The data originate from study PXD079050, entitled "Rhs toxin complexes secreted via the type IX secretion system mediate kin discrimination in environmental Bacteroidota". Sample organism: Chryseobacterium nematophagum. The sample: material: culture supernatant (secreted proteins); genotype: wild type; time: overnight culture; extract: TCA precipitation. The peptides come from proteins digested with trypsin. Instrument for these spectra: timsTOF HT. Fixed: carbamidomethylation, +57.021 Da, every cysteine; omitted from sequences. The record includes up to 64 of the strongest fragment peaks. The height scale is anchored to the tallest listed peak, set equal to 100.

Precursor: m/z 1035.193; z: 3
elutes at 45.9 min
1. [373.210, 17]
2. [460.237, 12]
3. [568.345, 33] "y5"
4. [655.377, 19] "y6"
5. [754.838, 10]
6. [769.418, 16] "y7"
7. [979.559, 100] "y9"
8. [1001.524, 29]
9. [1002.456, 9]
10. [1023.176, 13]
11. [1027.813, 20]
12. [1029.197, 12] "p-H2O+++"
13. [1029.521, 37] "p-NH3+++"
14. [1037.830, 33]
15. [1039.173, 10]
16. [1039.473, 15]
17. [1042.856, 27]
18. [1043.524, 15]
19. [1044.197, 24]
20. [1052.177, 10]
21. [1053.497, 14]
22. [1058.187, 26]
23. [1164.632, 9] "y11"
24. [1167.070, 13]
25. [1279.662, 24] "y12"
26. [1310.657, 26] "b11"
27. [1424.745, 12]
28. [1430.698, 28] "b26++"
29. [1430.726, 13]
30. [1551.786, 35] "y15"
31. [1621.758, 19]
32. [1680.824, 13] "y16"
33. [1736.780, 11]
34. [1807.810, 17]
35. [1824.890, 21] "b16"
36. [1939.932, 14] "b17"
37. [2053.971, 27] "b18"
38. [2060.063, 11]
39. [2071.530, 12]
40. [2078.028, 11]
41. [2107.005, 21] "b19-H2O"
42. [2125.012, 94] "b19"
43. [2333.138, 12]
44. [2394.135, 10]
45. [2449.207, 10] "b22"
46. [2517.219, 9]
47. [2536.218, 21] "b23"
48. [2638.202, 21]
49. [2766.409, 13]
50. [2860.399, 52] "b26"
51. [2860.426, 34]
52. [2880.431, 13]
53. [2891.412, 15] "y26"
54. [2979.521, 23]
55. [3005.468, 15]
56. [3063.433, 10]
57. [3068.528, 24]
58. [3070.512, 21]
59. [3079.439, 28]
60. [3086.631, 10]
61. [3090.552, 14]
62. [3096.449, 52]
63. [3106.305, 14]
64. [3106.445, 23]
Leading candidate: VINDYDKYSVLIEGNTDNAPLNSPNLPK
Confidence: good, 90%
Elemental formula: C137H215N35O47
Theoretical neutral mass: 3102.5510 Da
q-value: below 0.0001